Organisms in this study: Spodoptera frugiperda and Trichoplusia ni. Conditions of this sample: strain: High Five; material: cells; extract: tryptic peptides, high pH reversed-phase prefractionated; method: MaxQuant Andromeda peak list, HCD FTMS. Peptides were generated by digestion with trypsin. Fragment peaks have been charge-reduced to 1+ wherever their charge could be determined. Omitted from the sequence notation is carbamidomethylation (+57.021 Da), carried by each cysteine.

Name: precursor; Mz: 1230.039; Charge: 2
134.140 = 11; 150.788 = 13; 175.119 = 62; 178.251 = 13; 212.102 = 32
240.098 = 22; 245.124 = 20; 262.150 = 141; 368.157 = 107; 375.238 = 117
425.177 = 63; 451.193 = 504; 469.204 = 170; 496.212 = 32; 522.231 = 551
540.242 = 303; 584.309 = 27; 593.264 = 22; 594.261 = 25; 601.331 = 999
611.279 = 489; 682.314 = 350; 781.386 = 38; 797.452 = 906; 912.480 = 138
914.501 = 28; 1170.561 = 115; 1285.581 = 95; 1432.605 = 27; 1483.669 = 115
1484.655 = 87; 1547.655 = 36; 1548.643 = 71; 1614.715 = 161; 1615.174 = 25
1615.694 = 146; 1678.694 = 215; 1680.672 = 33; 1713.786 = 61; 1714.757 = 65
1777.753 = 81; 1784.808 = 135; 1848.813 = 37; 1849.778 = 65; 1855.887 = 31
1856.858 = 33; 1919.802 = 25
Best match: [Gln->pyro-Glu]-QQQTAAAVMDM[Oxidation]DEEDPVPEISR (very high, 99%)
PTMs: cyclisation to pyroglutamate on the N-terminus and oxidation on M11; Molecular formula: C100H159N27O41S2; Monoisotopic mass: 2458.0628 Da; Share of listed intensity explained: 83%; Backbone bonds with an ion: 16 of 21; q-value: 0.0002; Observed mass: 2458.063 Da; Order taken from the database: Q1-Q2, D10-M11, P16-V17, P18-E19
Peak labels:
mz,ion
175.119,y_1
212.102,a_2
240.098,b_2
245.124,y_2-NH3
262.150,y_2
368.157,b_3
375.238,y_3
451.193,b_4-H2O
469.204,b_4
522.231,b_5-H2O
540.242,b_5
584.309,y_5-NH3
593.264,b_6-H2O
601.331,y_5
611.279,b_6
682.314,b_7
781.386,b_8
797.452,y_7
912.480,y_8
1170.561,y_10
1285.581,y_11
1547.655,y_13
1678.694,y_14
1777.753,y_15
1784.808,y_16-CH4SO
1848.813,y_16